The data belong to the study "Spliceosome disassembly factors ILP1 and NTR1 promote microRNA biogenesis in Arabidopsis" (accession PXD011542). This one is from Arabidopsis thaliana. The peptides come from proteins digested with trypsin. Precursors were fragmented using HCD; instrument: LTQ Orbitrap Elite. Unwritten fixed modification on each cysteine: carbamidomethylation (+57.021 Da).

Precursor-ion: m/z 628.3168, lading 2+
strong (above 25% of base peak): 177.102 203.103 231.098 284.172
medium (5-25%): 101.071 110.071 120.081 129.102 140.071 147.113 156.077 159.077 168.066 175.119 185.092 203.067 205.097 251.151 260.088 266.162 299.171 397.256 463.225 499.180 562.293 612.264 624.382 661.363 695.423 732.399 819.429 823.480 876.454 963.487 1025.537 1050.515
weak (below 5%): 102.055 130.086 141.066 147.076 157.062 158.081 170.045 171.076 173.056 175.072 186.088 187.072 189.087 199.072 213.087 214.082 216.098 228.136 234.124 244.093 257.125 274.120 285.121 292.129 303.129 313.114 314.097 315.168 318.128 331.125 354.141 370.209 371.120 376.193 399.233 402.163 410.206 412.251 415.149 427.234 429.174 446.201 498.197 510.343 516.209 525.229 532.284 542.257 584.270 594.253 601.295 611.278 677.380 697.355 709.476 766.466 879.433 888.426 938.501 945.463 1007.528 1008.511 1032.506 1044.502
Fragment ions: y1 +K = 147.113, y2 +H = 284.172, y3 +I = 397.256, y4 +L = 510.343, y5 +N = 624.382, y6 +A = 695.423, y7 +A = 766.466, y8 +G = 823.480, y9 +D = 938.501, y10 +S = 1025.537, b2 +TE = 231.098, b3 +S = 318.128, y1-H2O = 129.102, y1-NH3 = 130.086, y2-H2O = 266.162, y10-H2O = 1007.528, y10-NH3 = 1008.511, b2-H2O = 213.087, b4-H2O = 415.149, a2 = 203.103, internal DG = 173.056, internal SD-CO = 175.072, internal AN = 186.088, internal SD = 203.067, internal NL = 228.136, internal DGA = 244.093, internal IH = 251.151, internal AAN = 257.125, internal SDG = 260.088, internal ANL = 299.171, internal SDGA = 331.125, internal AANL = 370.209, imm. E = 102.055, imm. H = 110.071
Sequence: TESDGAANLIHK
How sure: 99%
Elemental formula: C52H86N16O20 | Monoisotopic mass: 1254.6204 Da | Precursor mass error: -1.1 ppm | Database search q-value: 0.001 | Measured neutral mass: 1254.619 Da